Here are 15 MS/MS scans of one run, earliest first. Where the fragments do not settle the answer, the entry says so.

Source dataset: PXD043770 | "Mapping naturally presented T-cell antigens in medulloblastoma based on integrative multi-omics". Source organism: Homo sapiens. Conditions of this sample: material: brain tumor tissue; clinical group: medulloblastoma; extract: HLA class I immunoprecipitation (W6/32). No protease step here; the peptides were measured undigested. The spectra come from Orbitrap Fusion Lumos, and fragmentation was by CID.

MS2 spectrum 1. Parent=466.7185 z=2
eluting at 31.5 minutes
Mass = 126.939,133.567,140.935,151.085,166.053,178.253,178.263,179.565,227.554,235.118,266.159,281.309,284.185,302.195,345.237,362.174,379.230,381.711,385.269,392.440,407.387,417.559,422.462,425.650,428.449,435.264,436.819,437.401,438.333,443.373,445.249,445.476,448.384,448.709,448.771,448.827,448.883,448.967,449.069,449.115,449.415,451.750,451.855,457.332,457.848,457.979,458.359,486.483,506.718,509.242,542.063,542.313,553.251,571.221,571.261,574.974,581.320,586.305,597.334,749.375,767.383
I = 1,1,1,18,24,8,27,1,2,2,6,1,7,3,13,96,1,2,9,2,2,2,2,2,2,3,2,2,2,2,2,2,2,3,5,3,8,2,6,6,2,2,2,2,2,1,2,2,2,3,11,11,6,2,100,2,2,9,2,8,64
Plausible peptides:
- HAGGTFPVM[Oxidation]	probable, 90%
Modifications: oxidation on M9 | Molecular formula: C41H61N11O12S | Calculated mass: 931.4222 Da | Matched intensity: 58% | Bonds covered: 3 of 8
Fragment ions:
  166.053 y1
  362.174 y3
  509.242 y4
  553.251 b6-H2O
  571.261 b6
  749.375 b8-H2O
  767.383 b8

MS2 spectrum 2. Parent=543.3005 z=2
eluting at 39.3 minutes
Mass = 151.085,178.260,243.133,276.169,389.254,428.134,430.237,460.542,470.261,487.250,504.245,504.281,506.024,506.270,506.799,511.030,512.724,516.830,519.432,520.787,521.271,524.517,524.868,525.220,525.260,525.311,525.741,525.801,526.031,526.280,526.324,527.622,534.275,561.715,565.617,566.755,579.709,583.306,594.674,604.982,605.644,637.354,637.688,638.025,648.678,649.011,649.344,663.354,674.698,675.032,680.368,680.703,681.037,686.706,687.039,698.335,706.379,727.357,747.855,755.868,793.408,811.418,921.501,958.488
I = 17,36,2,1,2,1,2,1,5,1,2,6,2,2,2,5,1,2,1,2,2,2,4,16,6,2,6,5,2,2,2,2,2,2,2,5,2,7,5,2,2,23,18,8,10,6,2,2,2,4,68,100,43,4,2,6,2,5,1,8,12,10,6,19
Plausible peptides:
- KFIDTTSKF-[Amidated]	probable, 90%
Modifications: amidation on the C-terminus | Molecular formula: C51H80N12O14 | Calculated mass: 1084.5917 Da | Matched intensity: 6% | Bonds covered: 6 of 8
Fragment ions:
  276.169 b2
  389.254 b3
  487.250 b4-NH3
  504.281 b4
  706.379 b6
  793.408 b7
  921.501 b8

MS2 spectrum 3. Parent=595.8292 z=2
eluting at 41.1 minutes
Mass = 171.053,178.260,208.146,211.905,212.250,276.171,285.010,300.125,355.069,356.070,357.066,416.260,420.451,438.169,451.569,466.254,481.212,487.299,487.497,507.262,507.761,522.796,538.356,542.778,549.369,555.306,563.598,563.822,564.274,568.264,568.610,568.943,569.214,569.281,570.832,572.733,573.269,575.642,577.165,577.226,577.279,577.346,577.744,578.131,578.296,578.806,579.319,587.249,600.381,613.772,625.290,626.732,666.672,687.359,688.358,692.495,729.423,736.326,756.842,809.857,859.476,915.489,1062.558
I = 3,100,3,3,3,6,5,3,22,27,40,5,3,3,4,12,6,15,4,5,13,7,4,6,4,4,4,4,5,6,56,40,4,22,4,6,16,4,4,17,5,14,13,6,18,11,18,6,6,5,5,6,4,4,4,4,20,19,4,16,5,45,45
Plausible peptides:
- KFGEEIARLQ	secure, 99%
Modifications: none | Molecular formula: C53H87N15O16 | Calculated mass: 1189.6455 Da | Matched intensity: 22% | Bonds covered: 8 of 9
Fragment ions:
  276.171 b2
  416.260 y3
  466.254 b8++
  487.299 y4
  522.796 b9++
  573.269 b5-H2O
  600.381 y5
  729.423 y6
  915.489 y8
  1062.558 y9

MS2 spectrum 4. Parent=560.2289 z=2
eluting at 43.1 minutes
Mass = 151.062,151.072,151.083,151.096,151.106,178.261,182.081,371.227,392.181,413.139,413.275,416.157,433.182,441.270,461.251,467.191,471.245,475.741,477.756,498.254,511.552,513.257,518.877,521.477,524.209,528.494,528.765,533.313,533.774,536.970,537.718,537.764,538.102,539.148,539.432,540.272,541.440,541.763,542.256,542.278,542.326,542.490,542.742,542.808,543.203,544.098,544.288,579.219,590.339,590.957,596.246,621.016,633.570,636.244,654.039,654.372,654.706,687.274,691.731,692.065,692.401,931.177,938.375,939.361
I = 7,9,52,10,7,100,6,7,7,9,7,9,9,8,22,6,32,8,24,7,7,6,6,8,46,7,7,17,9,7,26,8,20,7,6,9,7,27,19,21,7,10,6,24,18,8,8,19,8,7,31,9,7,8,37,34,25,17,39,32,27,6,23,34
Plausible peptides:
- FGGGNYGGGGNY	probable, 90%
Modifications: none | Molecular formula: C49H62N14O17 | Calculated mass: 1118.4417 Da | Matched intensity: 17% | Bonds covered: 4 of 11
Fragment ions:
  182.081 y1
  416.157 b5-NH3
  433.182 b5
  467.191 y5
  524.209 y6
  579.219 b6-NH3
  596.246 b6
  636.244 b7-NH3
  687.274 y7
  938.375 b11

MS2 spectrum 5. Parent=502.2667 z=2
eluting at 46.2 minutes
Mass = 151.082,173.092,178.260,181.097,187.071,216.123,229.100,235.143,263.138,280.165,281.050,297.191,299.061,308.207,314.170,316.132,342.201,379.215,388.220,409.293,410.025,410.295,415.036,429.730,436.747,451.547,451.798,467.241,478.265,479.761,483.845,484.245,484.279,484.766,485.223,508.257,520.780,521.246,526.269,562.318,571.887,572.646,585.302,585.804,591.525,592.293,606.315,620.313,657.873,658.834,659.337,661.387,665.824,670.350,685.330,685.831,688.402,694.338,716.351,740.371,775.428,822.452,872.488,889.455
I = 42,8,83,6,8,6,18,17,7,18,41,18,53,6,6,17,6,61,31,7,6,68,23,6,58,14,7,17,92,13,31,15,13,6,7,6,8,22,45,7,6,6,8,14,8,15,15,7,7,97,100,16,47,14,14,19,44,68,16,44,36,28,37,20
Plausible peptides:
- MPSPIPAKY	secure, 99%
Modifications: none | Molecular formula: C47H74N10O12S | Calculated mass: 1002.5208 Da | Matched intensity: 31% | Bonds covered: 5 of 8
Fragment ions:
  229.100 b2
  297.191 internal-PAK
  316.132 b3
  379.215 y7-H2O++
  388.220 y7++
  436.747 y8++
  478.265 y4
  508.257 b5-H2O
  526.269 b5
  688.402 y6
  775.428 y7
  822.452 b8
  872.488 y8

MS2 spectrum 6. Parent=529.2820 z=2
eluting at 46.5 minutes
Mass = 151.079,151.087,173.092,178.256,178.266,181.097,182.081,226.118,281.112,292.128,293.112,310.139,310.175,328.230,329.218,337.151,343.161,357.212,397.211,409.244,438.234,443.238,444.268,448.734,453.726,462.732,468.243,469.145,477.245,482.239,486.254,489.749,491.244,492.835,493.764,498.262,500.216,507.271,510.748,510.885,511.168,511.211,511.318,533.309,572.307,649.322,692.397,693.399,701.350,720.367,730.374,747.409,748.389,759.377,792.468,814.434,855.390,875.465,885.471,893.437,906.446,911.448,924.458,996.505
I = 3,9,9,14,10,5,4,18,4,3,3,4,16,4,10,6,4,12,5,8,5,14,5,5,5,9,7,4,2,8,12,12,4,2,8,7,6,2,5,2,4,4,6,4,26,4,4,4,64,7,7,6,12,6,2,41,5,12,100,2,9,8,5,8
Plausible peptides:
- ATALEYVYK	secure, 99%
Modifications: none | Molecular formula: C50H76N10O15 | Calculated mass: 1056.5492 Da | Matched intensity: 61% | Bonds covered: 8 of 8
Fragment ions:
  173.092 b2
  226.118 b3-H2O
  293.112 internal-EY
  310.175 y2
  329.218 a4
  357.212 b4
  409.244 y3
  443.238 y7++
  468.243 b5-H2O
  486.254 b5
  493.764 y8++
  572.307 y4
  649.322 b6
  701.350 y5
  730.374 b7-H2O
  748.389 b7
  814.434 y6
  885.471 y7
  893.437 b8-H2O
  911.448 b8

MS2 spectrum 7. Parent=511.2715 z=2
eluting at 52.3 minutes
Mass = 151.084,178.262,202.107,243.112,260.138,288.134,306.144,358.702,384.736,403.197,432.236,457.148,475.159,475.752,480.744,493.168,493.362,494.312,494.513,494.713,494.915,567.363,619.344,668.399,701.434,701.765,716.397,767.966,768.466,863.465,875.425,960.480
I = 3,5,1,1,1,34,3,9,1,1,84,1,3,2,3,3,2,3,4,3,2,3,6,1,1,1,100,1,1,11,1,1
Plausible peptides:
- ASFPPFVEK	secure, 98%
Modifications: none | Molecular formula: C50H72N10O13 | Calculated mass: 1020.5280 Da | Matched intensity: 85% | Bonds covered: 5 of 8
Fragment ions:
  288.134 b3-H2O
  306.144 b3
  358.702 y6++
  403.197 b4
  432.236 y7++
  475.752 y8++
  619.344 y5
  716.397 y6
  863.465 y7
  875.425 b8

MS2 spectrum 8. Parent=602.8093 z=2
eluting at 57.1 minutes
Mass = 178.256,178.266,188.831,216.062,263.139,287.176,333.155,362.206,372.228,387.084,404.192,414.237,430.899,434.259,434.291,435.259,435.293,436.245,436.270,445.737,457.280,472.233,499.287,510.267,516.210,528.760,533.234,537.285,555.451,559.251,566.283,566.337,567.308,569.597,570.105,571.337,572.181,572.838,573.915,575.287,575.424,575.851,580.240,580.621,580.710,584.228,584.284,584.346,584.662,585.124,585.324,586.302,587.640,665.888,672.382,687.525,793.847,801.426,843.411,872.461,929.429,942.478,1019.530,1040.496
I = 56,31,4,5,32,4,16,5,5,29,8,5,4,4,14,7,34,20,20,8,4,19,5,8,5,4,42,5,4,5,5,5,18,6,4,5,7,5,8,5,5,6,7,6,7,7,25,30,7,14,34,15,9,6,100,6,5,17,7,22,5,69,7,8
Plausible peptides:
- NAFAEPGRVPF	secure, 99%
Modifications: none | Molecular formula: C56H81N15O15 | Calculated mass: 1203.6037 Da | Matched intensity: 37% | Bonds covered: 6 of 10
Fragment ions:
  263.139 y2
  333.155 b3
  362.206 y3
  404.192 b4
  510.267 y9++
  516.210 b5-NH3
  533.234 b5
  672.382 y6
  801.426 y7
  843.411 b8
  872.461 y8
  942.478 b9
  1019.530 y9

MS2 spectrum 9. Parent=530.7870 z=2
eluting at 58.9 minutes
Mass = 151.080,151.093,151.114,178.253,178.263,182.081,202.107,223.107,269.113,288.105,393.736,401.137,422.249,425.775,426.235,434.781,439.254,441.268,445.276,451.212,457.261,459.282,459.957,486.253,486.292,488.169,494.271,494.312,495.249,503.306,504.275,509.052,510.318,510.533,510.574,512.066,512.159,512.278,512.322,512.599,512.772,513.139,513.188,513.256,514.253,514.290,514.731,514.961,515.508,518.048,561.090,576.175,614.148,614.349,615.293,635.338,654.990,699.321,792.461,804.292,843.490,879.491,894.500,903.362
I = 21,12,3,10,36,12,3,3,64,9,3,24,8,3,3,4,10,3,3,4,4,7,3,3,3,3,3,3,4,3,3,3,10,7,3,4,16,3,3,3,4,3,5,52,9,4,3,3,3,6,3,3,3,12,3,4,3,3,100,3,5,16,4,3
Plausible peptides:
- TPVQPLGVSY	probable, 90%
Modifications: none | Molecular formula: C49H77N11O15 | Calculated mass: 1059.5601 Da | Matched intensity: 34% | Bonds covered: 3 of 9
Fragment ions:
  182.081 y1
  269.113 y2
  426.235 b4
  635.338 y6
  792.461 b8
  879.491 b9

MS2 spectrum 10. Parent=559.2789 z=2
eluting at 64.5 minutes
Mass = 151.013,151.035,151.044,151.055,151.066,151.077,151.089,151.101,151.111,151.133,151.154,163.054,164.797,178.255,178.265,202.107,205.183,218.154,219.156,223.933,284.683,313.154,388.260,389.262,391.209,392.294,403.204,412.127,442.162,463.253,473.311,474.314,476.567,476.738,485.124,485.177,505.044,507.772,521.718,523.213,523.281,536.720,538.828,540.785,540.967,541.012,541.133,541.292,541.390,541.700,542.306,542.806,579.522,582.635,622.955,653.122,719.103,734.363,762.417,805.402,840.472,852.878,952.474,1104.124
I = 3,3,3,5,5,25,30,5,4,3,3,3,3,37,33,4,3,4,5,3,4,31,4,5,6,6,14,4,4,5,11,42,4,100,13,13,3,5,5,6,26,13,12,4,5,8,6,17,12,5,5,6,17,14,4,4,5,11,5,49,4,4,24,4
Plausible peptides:
- RYAPM[Oxidation]VAFF	secure, 99%
Modifications: oxidation on M5 | Molecular formula: C54H76N12O12S | Calculated mass: 1116.5426 Da | Matched intensity: 32% | Bonds covered: 4 of 8
Fragment ions:
  313.154 y2
  391.209 b3
  403.204 b7++
  476.738 b8++
  734.363 b6
  805.402 b7
  952.474 b8

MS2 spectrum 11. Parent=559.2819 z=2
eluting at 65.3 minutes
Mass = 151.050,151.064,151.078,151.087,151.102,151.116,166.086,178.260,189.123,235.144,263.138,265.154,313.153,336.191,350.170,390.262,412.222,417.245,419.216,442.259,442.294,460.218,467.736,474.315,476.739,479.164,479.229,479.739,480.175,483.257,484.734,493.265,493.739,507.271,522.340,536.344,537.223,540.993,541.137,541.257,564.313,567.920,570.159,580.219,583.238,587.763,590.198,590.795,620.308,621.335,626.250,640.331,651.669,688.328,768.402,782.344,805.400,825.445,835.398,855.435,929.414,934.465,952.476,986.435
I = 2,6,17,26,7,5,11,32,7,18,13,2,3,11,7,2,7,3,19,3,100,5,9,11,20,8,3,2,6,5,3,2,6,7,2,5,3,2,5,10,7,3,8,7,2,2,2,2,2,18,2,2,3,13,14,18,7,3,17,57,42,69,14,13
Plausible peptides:
- EYGKVEFVF	probable, 90%
Modifications: none | Molecular formula: C55H76N10O15 | Calculated mass: 1116.5492 Da | Matched intensity: 25% | Bonds covered: 6 of 8
Fragment ions:
  166.086 y1
  265.154 y2
  412.222 y3
  460.218 b4-H2O
  467.736 b8-H2O++
  476.739 b8++
  541.257 y4
  640.331 y5
  688.328 b6-H2O
  825.445 y7
  835.398 b7-H2O
  934.465 b8-H2O
  952.476 b8
Probable second peptide in the scan: KYNDNFFGL (2+), giving y2 189.123, y3 336.191, y4 483.257, b6 782.344, b7 929.414, b8 986.435

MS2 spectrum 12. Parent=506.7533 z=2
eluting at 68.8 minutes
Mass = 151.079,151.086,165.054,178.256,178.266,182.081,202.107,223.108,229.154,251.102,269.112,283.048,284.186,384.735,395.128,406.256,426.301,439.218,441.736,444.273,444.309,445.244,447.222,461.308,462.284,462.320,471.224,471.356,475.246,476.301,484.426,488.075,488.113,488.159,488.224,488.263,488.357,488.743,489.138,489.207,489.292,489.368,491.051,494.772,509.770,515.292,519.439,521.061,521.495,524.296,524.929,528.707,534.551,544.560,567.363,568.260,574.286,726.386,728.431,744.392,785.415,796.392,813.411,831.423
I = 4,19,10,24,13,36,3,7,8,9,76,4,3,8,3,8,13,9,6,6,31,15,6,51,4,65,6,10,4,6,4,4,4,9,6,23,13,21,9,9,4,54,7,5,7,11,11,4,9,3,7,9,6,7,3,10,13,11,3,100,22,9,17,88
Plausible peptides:
- TPFVEGLSY	secure, 99%
Modifications: none | Molecular formula: C48H69N9O15 | Calculated mass: 1011.4913 Da | Matched intensity: 40% | Bonds covered: 4 of 8
Fragment ions:
  182.081 y1
  251.102 y2-H2O
  269.112 y2
  439.218 y4
  445.244 b4
  568.260 y5
  574.286 b5
  726.386 b7-H2O
  744.392 b7
  796.392 y7-H2O
  813.411 b8-H2O
  831.423 b8

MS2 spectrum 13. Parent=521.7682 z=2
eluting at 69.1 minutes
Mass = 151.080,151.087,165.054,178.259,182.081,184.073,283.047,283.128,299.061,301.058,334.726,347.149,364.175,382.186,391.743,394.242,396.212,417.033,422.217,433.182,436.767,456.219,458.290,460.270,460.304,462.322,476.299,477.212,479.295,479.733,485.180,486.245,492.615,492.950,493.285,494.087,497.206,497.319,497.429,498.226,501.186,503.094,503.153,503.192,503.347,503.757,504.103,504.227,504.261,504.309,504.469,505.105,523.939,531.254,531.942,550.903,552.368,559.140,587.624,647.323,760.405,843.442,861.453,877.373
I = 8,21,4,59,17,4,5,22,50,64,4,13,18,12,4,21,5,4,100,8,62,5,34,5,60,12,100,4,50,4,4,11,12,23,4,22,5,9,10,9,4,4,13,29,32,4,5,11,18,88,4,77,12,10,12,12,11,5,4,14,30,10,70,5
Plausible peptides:
- IPAM[Oxidation]AFITY	favoured, 75%
- TMGFPLLTY	outside chance, 10%
More than one sequence is compatible with the scan.
Fragment ions (first sequence):
  182.081 y1
  283.128 y2
  396.212 y3
  647.323 b6
  760.405 b7
  843.442 b8-H2O
  861.453 b8

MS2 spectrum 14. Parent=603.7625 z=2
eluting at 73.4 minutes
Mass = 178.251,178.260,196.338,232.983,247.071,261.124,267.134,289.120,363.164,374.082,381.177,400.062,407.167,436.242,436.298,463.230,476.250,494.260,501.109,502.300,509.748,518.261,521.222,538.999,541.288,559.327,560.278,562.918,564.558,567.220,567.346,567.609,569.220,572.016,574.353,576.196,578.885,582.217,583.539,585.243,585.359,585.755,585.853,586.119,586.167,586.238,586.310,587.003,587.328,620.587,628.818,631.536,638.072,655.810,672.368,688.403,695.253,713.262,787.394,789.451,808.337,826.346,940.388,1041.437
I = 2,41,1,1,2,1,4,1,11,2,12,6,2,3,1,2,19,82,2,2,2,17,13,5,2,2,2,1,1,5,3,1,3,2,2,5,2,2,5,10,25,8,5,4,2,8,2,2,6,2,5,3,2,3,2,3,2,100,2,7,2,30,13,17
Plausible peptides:
- NVSDGCHINTF	probable, 90%
Modifications: none | Molecular formula: C50H75N15O18S | Calculated mass: 1205.5135 Da | Matched intensity: 57% | Bonds covered: 4 of 10
Fragment ions:
  267.134 y2
  363.164 y3-H2O
  381.177 y3
  476.250 y4-H2O
  494.260 y4
  521.222 b10++
  695.253 b7-H2O
  713.262 b7
  808.337 b8-H2O
  826.346 b8
  940.388 b9
  1041.437 b10

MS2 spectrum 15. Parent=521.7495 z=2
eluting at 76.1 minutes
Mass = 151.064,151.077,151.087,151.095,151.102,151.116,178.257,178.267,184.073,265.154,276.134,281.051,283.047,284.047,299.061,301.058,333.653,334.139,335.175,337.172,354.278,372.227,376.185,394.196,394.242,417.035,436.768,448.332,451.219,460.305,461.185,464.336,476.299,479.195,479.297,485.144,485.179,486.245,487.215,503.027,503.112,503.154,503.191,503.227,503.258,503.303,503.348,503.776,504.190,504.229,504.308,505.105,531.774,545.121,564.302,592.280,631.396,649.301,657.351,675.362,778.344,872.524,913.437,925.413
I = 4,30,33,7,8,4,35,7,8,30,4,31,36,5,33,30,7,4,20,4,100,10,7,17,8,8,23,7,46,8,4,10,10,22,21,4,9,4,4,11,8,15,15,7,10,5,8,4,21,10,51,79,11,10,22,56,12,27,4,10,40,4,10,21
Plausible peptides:
- FSPM[Oxidation]LGEFV	secure, 99%
Modifications: oxidation on M4 | Molecular formula: C49H71N9O14S | Calculated mass: 1041.4841 Da | Matched intensity: 26% | Bonds covered: 5 of 8
Fragment ions:
  265.154 y2
  334.139 internal-GEF
  376.185 y3-H2O
  394.196 y3
  451.219 y4
  461.185 b4-H2O
  479.195 b4
  564.302 y5
  592.280 b5
  649.301 b6
  778.344 b7
  925.413 b8